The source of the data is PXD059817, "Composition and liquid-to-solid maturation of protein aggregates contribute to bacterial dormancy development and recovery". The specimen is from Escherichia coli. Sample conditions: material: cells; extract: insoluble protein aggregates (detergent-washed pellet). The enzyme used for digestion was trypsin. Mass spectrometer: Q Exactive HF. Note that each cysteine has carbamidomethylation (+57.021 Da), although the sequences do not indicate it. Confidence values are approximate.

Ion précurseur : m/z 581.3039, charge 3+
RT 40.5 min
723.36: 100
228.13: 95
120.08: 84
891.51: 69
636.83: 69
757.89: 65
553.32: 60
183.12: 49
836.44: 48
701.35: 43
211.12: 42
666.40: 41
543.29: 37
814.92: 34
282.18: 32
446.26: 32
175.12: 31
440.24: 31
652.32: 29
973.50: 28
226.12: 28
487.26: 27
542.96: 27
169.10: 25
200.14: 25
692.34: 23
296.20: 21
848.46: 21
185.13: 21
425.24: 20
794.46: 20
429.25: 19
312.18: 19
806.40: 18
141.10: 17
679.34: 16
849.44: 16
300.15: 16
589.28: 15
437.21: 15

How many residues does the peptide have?
Its length is 15 residues.

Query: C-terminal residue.
R, arginine.

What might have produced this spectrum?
{"LNLEGLEHIAAFMQR": "99%"}

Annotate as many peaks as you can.
120.08 [imm F], 175.12 [y1], 200.14 [a2], 228.13 [b2], 300.15 [int(LEG)], 437.21 [int(GLEH)], 487.26 [y8^2], 636.83 [y11^2], 652.32 [y5], 692.34 [y12-18^2], 701.35 [y12^2], 723.36 [y6], 757.89 [y13^2], 806.40 [y14-17^2], 814.92 [y14^2], 836.44 [y7], 973.50 [y8]
Probably mixed in: LPALFCFPQILQHR (3+, m/z 580.65): 312.18 [y2], 440.24 [y3], 553.32 [y4], 666.40 [y5], 794.46 [y6], 849.44 [b7], 891.51 [y7]